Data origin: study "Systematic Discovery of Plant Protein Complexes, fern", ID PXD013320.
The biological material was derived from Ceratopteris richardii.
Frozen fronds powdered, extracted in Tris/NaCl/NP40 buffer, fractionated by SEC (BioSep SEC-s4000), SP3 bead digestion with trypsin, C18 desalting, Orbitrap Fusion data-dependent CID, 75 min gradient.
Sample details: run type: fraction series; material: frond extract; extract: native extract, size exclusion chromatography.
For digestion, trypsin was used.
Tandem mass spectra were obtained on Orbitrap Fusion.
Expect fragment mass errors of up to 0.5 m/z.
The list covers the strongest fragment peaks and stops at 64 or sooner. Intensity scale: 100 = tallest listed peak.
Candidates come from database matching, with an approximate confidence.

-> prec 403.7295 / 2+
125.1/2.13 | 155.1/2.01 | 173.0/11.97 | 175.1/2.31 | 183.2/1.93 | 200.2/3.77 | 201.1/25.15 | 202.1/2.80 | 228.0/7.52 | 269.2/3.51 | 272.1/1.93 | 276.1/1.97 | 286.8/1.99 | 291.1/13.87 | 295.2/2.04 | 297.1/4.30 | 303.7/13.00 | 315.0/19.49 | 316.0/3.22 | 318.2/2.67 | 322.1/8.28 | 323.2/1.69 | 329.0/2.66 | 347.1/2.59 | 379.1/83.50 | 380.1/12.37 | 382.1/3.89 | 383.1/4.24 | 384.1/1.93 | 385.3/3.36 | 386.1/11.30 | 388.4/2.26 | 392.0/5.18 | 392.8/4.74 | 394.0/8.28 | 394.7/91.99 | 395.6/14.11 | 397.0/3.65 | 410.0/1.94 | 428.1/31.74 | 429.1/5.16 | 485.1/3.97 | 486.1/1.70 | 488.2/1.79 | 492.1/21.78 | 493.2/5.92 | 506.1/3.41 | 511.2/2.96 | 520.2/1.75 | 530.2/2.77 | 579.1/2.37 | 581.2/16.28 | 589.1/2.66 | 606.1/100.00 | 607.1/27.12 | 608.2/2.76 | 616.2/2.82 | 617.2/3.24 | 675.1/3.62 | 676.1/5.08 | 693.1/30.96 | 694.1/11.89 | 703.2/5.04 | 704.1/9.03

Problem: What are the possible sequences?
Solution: LSNLGFR
ID confidence: firm

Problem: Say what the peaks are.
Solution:
a2: 173.0
y1: 175.1
b2: 201.1
b3-H2O: 297.1
y5++: 303.7
b3: 315.0
y2: 322.1
y6++: 347.1
y3: 379.1
y3 M+1: 380.1
precursor-H2O++: 394.7
b4: 428.1
b4 M+1: 429.1
b5: 485.1
b5 M+1: 486.1
y4: 492.1
y4 M+1: 493.2
y5: 606.1
y5 M+1: 607.1
y6-H2O: 675.1
y6: 693.1
y6 M+1: 694.1

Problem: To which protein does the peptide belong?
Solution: Uncharacterized protein (KP509_34G043000, A0A8T2QK57), residues 255 to 261; it is shared, with other genes numbering 2.

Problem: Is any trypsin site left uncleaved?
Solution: No missed cleavages.

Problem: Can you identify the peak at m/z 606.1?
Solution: Assignment for m/z 606.1: y5, i.e. the last 5 residues (NLGFR), charge 1+.